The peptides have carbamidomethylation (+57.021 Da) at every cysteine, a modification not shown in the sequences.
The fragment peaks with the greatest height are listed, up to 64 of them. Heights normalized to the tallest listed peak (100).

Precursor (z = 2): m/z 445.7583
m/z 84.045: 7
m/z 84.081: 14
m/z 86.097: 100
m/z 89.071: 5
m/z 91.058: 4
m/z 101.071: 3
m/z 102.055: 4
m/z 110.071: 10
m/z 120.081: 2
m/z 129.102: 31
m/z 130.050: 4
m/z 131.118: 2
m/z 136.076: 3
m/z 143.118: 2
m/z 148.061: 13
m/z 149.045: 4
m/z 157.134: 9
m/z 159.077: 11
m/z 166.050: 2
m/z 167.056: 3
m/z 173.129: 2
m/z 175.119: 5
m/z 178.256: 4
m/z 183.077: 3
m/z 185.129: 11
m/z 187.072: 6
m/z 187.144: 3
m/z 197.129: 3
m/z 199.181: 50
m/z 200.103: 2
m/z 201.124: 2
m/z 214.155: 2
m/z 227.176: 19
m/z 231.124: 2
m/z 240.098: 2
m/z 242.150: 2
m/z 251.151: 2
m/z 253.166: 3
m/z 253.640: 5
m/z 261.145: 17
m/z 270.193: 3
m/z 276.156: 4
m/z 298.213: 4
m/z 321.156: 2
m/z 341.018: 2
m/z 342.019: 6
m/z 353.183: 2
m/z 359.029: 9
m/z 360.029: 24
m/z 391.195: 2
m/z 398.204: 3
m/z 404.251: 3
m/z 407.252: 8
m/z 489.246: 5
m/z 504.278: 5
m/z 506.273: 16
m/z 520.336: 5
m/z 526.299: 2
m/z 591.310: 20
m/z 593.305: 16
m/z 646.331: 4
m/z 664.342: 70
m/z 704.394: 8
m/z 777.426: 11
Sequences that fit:
- LLASPAYR: 0.99
Error: -0.1 ppm; Share of listed intensity explained: 56%; From protein: Ribosome biogenesis protein SLX9 homolog (SLX9, Q9NSI2); Protein positions: 200-207; Measured neutral mass: 889.502 Da; Order not fixed by the main ion series: P5-Y7
Assignments: 86.10 is Imm-L/I | 136.08 is Imm-Y | 157.13 is int. LA-CO | 159.08 is int. AS | 175.12 is y(1) | 185.13 is int. LA | 199.18 is a(2) | 227.18 is b(2) | 253.64 is y(4)²⁺ | 298.21 is b(3) | 321.16 is y(2)-NH3 | 489.25 is y(4)-NH3 | 506.27 is y(4) | 593.31 is y(5) | 646.33 is y(6)-H2O | 664.34 is y(6) | 777.43 is y(7)

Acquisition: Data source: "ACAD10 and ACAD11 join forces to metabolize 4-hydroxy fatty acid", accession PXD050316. This sample is of Homo sapiens origin. The study examines how ACAD10 and ACAD11 metabolize 4-hydroxy fatty acids and how ACAD10 is internally cleaved during maturation. This dataset contains proteomic analysis of HA-tagged ACAD10 pulled down from HepG2 cells, used to map the internal cleavage site of ACAD10 by searching with trypsin or GluC (semi-specific) digestion settings. The sample: material: cell lysate affinity pull-down; extract: anti-HA pull-down. Enzymatic digestion was performed using Glu-C. Tandem mass spectra were obtained on Orbitrap Fusion Lumos by means of HCD fragmentation.